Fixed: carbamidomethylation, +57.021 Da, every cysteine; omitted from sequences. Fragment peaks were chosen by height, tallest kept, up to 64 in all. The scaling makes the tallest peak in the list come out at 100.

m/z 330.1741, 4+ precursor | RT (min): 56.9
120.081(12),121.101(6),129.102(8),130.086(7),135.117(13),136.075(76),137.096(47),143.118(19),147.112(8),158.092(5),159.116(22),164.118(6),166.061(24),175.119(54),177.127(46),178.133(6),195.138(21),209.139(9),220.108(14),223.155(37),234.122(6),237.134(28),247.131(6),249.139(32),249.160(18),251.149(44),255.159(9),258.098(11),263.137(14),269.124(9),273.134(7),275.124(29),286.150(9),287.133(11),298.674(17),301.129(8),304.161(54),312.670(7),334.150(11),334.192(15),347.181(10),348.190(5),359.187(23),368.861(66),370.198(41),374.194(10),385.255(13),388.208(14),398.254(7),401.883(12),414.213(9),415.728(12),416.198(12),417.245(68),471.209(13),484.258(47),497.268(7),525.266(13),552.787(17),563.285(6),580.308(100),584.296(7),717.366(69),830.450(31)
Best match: [Carbamyl]-AVHHLHYIER
Confidence: 99%
Other contenders: none in contention
Mods: carbamylation on the N-terminus | Elemental formula: C59H88N20O15 | Theoretical neutral mass: 1316.6738 Da | Precursor error: -4.9 ppm | Share of listed intensity explained: 63% | Taxon: Homo sapiens | Stretches of unproven order: none
Fragment ions: immonium Y 136.075, y1-NH3+ 158.092, y1+ 175.119, internal VH-CO 209.139, internal HL-CO 223.155, internal VH 237.134, internal HH-CO 247.131, internal HL 251.149, internal HY-CO 273.134, internal HH 275.124, y2-H2O+ 286.150, y2-NH3+ 287.133, internal HY 301.129, y2+ 304.161, y5++ 359.187, y8+++ 368.861, internal VHH 374.194, internal HHL 388.208, y9+++ 401.883, internal LHY 414.213, y6++ 415.728, y3+ 417.245, y7++ 484.258, internal HHLH 525.266, y8++ 552.787, y4-NH3+ 563.285, y4+ 580.308, y5+ 717.366, y6+ 830.450

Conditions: Organism(s): Homo sapiens. The protease here was trypsin. Fragmentation by HCD.